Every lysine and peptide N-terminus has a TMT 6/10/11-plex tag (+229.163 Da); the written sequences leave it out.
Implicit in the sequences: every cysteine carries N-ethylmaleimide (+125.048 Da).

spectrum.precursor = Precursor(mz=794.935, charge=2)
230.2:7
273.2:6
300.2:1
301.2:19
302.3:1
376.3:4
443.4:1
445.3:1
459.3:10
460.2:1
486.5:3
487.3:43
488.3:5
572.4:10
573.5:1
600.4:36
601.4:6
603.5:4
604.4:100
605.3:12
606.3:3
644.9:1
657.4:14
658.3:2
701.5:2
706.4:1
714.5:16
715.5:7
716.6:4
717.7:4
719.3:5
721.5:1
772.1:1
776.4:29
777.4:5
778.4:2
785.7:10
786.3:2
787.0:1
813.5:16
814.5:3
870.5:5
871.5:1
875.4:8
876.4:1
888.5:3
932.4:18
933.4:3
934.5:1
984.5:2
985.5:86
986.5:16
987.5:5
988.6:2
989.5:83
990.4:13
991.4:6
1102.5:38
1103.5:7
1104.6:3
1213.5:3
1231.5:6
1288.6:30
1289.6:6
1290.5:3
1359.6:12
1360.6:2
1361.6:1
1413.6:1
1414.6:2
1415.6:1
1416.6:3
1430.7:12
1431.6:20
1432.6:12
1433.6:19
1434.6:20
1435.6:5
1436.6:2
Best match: AWIGGVGDCK
ID confidence: 0.99
Cleavages seen: 9 of 9
What each peak is:
y2 604.4
b8 985.5
y7 989.5
b2 487.3
y8 1102.5
b3 600.4
y9 1288.6
y4 776.4
b1 301.2
y6 932.4
b8 isotope 986.5
b6 813.5
b5 714.5
b4 657.4
y7 isotope 990.4
y2 isotope 605.3
precursor-H2O++ 785.7
a3 572.4
a2 459.3
y5 875.4
y8 isotope 1103.5
b5 isotope 715.5
y9 isotope 1289.6
a1 273.2
b3 isotope 601.4
b7 870.5
b2 isotope 488.3
y4 isotope 777.4
y3 719.3
y1 376.3
b6 isotope 814.5
y6 isotope 933.4
b9 1213.5
b4 isotope 658.3
y5 isotope 876.4
b7 isotope 871.5

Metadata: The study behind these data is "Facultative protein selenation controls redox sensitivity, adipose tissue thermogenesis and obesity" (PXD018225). Sample organism: Mus musculus. Proteins were digested with trypsin. MS instrument: LTQ Orbitrap Velos | fragmentation: CID. Fragment m/z values are accurate only to about 0.5.